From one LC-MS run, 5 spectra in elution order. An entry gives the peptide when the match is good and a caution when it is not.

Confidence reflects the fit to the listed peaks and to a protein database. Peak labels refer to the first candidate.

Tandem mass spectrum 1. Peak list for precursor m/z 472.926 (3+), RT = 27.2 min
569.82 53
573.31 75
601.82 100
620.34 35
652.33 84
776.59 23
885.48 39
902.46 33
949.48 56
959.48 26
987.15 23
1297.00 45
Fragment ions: 949.48 (y(8)) | 573.31 (y(10)++) | 601.82 (y(11)++) | 652.33 (y(12)++) | 885.48 (y(8)-CH4SO) | 569.82 (y(11)-CH4SO++) | 620.34 (y(12)-CH4SO++)
Putative peptide: ITGPVGKEM[Oxidation]LMPK (prob. 20%); alternatively ITGPVGKEMLM[Oxidation]PK (prob. 20%); alternatively something unlisted (prob. 60%)
Precursor neutral mass: 1415.756 Da

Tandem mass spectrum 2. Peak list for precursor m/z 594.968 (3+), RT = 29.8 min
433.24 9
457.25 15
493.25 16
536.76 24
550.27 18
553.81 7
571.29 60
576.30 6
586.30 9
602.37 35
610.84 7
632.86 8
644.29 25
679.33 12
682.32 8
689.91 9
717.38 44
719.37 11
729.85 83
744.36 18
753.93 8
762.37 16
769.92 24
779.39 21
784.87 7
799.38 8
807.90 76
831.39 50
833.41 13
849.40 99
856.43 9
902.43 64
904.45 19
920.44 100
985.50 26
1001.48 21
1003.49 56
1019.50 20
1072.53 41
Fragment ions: 602.37 (y(6)) | 717.38 (y(7)) | 985.50 (y(9)) | 493.25 (y(9)++) | 1072.53 (y(10)) | 536.76 (y(10)++) | 586.30 (y(11)++) | 679.33 (y(13)++) | 729.85 (y(14)++) | 779.39 (y(15)++) | 807.90 (y(16)++) | 856.43 (y(17)++) | 571.29 (y(17)+++) | 831.39 (y(8)-NH3) | 799.38 (y(16)-NH3++)
Putative peptide: APGVTADVSHMDTGAVVR (prob. 99%)
Bond coverage: 10 of 17; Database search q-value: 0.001; Precursor neutral mass: 1781.882 Da; Order taken from the database: A6-D7, H10-M11, T13-R18

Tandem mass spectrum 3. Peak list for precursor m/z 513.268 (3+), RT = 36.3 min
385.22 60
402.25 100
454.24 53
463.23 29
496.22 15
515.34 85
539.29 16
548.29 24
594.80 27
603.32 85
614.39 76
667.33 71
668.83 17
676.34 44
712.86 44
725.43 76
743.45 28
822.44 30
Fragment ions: 402.25 (y(3)) | 515.34 (y(4)) | 614.39 (y(5)) | 463.23 (y(8)++) | 548.29 (y(10)++) | 712.86 (y(13)++) | 385.22 (y(3)-NH3) | 454.24 (y(8)-H2O++) | 539.29 (y(10)-H2O++) | 668.83 (y(12)-NH3++)
Putative peptide: LAEEGISAEVINLR and an aluminium ion in place of three protons (+23.958 Da), position not fixed by the fragments (prob. 40%); alternatively something unlisted (prob. 60%)
Precursor neutral mass: 1536.782 Da

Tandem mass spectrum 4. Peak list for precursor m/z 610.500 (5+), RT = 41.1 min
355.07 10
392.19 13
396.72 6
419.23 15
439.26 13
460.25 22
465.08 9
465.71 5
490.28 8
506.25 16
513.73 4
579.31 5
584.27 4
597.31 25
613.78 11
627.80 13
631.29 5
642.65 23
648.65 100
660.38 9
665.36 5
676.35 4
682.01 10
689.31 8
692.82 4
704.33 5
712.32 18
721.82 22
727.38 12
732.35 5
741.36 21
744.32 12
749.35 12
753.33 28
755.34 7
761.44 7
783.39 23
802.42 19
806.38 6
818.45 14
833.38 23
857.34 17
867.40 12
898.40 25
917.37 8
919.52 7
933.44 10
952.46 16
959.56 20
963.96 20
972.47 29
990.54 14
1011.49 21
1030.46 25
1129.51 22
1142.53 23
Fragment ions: 460.25 (y(4)) | 597.31 (y(5)) | 783.39 (y(7)) | 392.19 (y(7)++) | 898.40 (y(8)) | 1011.49 (y(9)) | 1142.53 (y(10)) | 692.82 (y(12)++) | 741.36 (y(13)++) | 419.23 (b(4)) | 506.25 (b(5)) | 917.37 (b(9)) | 1030.46 (b(10)) | 1129.51 (b(11)) | 579.31 (y(5)-H2O) | 732.35 (y(13)-H2O++) | 439.26 (int(PIVE))
Putative peptide: YAAISQDSGLVPIVEPEIMLDGEHGIDR + an aluminium ion in place of three protons (+23.958 Da) (site open) (prob. 40%); alternatively something unlisted (prob. 60%)
Precursor neutral mass: 3047.464 Da

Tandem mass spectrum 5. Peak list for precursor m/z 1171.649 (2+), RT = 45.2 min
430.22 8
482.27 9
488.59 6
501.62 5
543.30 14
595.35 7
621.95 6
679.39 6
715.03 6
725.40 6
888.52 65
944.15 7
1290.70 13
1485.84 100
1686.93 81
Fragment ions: 888.52 (y(8)) | 1485.84 (y(14)) | 1686.93 (y(16)) | 543.30 (b(5)) | 725.40 (b(7)-H2O)
Putative peptide: ALINMISNPVNSTVPIAAEIFK (prob. 60%); alternatively something unlisted (prob. 40%)
Precursor neutral mass: 2341.283 Da

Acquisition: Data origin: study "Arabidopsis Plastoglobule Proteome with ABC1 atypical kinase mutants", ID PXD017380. The sample comes from Arabidopsis thaliana. Thylakoids pelleted from leaf homogenate; plastoglobules released by sonication and floated on sucrose, lyophilized; SDS-PAGE, lanes cut into 7 or 9 slices, in-gel trypsin digestion; label-free nano-LC-MS/MS on Q Exactive. The sample: strain: Col-0; time: 2.5 weeks growth; medium: soil, 16 hour photoperiod. The protease here was trypsin. The spectra were recorded on Q Exactive.